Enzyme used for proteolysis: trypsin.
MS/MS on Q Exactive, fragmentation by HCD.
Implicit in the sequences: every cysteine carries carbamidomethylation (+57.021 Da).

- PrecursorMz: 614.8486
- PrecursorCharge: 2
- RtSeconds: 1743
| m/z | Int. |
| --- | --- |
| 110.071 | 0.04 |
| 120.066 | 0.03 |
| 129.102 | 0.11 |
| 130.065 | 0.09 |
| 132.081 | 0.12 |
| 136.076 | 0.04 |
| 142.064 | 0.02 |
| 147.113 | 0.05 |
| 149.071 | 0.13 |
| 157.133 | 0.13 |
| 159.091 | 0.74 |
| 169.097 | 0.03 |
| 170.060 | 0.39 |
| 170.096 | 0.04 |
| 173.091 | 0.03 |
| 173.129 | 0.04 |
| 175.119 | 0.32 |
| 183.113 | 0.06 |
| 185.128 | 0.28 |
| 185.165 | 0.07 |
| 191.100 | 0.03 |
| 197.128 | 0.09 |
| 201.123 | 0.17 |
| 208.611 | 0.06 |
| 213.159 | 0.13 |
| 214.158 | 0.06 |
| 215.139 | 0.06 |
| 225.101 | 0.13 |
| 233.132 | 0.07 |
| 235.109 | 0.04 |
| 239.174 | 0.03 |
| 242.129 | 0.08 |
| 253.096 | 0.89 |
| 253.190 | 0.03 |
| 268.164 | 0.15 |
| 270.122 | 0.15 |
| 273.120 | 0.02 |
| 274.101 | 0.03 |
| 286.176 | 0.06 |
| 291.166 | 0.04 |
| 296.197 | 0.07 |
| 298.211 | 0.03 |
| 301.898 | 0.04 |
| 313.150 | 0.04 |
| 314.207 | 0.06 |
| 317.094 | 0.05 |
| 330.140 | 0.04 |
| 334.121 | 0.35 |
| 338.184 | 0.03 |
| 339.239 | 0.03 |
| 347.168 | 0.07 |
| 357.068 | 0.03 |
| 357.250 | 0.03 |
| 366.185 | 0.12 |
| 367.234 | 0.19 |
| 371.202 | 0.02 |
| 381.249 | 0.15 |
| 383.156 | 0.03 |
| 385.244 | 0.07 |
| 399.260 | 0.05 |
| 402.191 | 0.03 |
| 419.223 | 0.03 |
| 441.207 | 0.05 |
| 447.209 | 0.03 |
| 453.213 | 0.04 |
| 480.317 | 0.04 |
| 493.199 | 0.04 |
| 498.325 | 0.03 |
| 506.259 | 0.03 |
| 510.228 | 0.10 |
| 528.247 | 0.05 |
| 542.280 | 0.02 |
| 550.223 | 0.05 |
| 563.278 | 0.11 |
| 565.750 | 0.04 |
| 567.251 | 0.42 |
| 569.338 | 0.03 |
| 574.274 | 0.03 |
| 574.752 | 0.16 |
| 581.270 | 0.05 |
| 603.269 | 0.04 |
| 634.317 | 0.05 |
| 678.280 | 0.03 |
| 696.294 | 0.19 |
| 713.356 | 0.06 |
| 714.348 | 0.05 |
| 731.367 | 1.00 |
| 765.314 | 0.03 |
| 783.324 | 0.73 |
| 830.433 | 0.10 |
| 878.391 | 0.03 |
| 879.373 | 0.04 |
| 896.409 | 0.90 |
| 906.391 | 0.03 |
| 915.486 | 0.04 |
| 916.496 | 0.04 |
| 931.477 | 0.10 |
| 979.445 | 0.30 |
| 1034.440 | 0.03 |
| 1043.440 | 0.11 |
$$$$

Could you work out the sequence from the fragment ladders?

With a charge of 2+, the precursor at m/z 614.8486 amounts to 1227.683 Da as a neutral molecule.

In the y series, reading runs from the C-terminus and begins at water plus a proton (19.018):
y1 147.113: +128.095 = K
y3 291.166: +144.053 = a gap that fits G + S (order open)
y4 419.223: +128.057 = Q
y5 506.259: +87.036 = S
y6 563.278: +57.019 = G
y7 634.317: +71.039 = A
y8 731.367: +97.050 = P
y9 830.433: +99.066 = V
y10 931.477: +101.044 = T
Last y -> MH+ (whole peptide): 297.21 = a gap, left open

The b series is read from the N-terminus and starts from a proton (1.007):
b2 185.128: +184.121 = a gap that fits A + L/I (order open)
b3 298.211: +113.083 = L/I
b4 399.260: +101.049 = T
b5 498.325: +99.065 = V

What the steps support is [184.121]LTVPAGSQ[144.053]K; they leave the rest open. I and L are not distinguished.

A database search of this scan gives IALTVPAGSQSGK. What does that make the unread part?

IA weighs 184.121, for the gap of 184.121.
SG weighs 144.053, for the gap of 144.053.
Peptide mass: 1227.682 Da (calculated).

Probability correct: 99%
Fragment assignments:
129.10,y1-H2O
147.11,y1
157.13,a2
185.13,b2
268.16,int. VPA
273.12,int. GSQ
286.18,int. ALT
291.17,y3
296.20,int. LTV-H2O
298.21,b3
313.15,int. PAGS
314.21,int. LTV
366.19,y8(2+)
381.25,b4-H2O
385.24,int. ALTV
399.26,b4
402.19,y4-NH3
419.22,y4
441.21,int. PAGSQ
480.32,b5-H2O
498.33,b5
506.26,y5
563.28,y6
634.32,y7
713.36,y8-H2O
714.35,y8-NH3
731.37,y8
830.43,y9
931.48,y10